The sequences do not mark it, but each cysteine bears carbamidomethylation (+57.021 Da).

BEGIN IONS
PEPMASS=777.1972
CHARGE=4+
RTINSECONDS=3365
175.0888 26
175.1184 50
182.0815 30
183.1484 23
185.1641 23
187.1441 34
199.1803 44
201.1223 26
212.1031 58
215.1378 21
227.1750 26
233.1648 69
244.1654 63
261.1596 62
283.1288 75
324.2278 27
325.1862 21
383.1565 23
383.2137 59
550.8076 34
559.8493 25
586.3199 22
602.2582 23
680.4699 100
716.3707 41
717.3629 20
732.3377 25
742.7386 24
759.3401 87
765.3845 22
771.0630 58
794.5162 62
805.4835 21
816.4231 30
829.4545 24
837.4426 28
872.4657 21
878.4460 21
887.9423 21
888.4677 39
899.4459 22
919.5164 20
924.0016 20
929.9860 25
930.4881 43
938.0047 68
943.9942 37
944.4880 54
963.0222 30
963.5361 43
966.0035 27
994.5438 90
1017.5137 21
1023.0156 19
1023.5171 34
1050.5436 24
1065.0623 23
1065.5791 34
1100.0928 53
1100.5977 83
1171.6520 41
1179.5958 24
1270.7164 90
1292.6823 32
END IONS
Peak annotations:
- y2 +PK, 244.1654
- y6, 680.4699
- y7 +N, 794.5162
- y10 2+ +PNI, 559.8493
- b8, 899.4459
- b18 2+, 888.4677
- b19 2+ +V, 938.0047
- b20 2+ +L, 994.5438
- b22 2+ +PN, 1100.0928
- internal PIL, 324.2278
- internal LPN, 325.1862
- b22 2+ isotope, 1100.5977
Interpretation: NDEELGKLLAGVTIAHGGVLPNINPILLPK (0.90)
Mods: none; Chemical formula: C141H237N37O41; Monoisotopic mass: 3104.7598 Da; Backbone bonds with an ion: 8 of 29; Residues whose order the peaks leave open: N1-L8, L9-G18, P21-N22, P25-L28, P29-K30

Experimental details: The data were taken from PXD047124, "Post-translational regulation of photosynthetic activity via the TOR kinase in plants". Sample species: Nicotiana benthamiana. The sample: material: leaf; treatment: AZD-8055 (TOR inhibitor); dose: 10 µM. Enzymatic digestion was performed using trypsin. Acquisition details: instrument Q Exactive, fragmentation HCD.